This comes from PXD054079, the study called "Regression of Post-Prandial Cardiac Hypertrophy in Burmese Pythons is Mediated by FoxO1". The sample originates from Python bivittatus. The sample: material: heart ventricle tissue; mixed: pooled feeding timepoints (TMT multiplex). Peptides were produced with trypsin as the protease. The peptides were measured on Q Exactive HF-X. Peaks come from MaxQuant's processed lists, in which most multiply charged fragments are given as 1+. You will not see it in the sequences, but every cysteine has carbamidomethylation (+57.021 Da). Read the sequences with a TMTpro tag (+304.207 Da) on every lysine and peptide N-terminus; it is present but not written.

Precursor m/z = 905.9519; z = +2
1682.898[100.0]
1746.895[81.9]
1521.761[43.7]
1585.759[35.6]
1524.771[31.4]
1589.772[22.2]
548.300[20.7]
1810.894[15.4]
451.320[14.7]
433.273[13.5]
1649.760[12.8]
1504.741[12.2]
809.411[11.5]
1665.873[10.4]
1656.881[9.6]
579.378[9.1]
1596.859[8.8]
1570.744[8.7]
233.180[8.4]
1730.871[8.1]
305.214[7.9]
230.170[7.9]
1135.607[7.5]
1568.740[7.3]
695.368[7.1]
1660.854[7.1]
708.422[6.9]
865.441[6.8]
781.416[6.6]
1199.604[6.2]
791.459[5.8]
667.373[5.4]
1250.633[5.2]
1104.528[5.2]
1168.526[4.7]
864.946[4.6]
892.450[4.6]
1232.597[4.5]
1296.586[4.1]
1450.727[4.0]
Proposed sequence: QDFNM[+15.9949]M[+15.9949]EQK [0.90]
Modified residues: oxidation on M5 and oxidation on M6
Formula: C64[13C]14H125N15[15N]4O25S2
Calculated monoisotopic mass: 1809.8887 Da
Precursor error: +0.3 ppm
Share of listed intensity explained: 24%
Cleavages seen: 7 of 8
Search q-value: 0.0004
Protein match: Alpha-adducin (ADD1, A0A9F2R4E5)
Residues: 46-54
Organism: Python bivittatus
Order not fixed by the main ion series: none
Ions assigned: tag ion = 305.214, b1 = 433.273, y1 = 451.320, b2 = 548.300, y2 = 579.378, a3 = 667.373, b3 = 695.368, y3 = 708.422, a4 = 781.416, y4-CH4SO = 791.459, b4 = 809.411, b5-CH4SO = 892.450, b7-CH4SO = 1168.526, y7-CH4SO = 1199.604, b8-CH4SO = 1296.586, p = 1810.894